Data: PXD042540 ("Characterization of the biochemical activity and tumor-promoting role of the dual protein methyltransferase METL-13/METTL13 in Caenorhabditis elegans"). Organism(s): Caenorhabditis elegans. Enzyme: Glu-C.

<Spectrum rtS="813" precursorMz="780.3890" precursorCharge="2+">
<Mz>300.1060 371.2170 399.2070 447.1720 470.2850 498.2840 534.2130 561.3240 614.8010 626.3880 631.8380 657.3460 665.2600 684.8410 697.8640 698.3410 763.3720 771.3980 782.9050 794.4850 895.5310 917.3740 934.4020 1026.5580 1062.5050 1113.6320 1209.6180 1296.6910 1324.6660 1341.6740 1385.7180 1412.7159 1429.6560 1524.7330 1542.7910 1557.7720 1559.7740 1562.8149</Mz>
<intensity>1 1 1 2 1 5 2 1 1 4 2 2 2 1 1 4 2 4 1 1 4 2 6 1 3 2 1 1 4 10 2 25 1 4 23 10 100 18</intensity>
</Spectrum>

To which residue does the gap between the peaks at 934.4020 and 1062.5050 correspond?
Taking the difference yields 128.1030, in agreement with lysine (K), residue mass 128.0950.

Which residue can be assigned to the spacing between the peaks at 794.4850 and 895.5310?
Taking the difference yields 101.0460, in agreement with threonine (T), residue mass 101.0477.

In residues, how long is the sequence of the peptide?
Number of residues: 15.

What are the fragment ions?
- 534.2130: y5
- 665.2600: y6
- 934.4020: y9
- 1062.5050: y10
- 498.2840: b5
- 626.3880: b6
- 794.4850: b8
- 895.5310: b9
- 1026.5580: b10
- 1341.6740: b13
- 1412.7159: b14
- 917.3740: y9-17
- 1429.6560: y14-17
- 1209.6180: b12-18
- 1324.6660: b13-17
- 697.8640: b14-18^2+
- 698.3410: b14-17^2+
- 771.3980: parent-18^2+
- 1559.7740: parent

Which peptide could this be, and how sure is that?
IGEVVKPATMSNNAE
How sure: very strong, 99%
Alternative assignments: nothing close

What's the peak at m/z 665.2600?
The signal at m/z 665.2600 corresponds to y6, namely the last 6 residues (MSNNAE), charge 1+.

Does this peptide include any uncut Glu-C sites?
Yes, 1: after E3.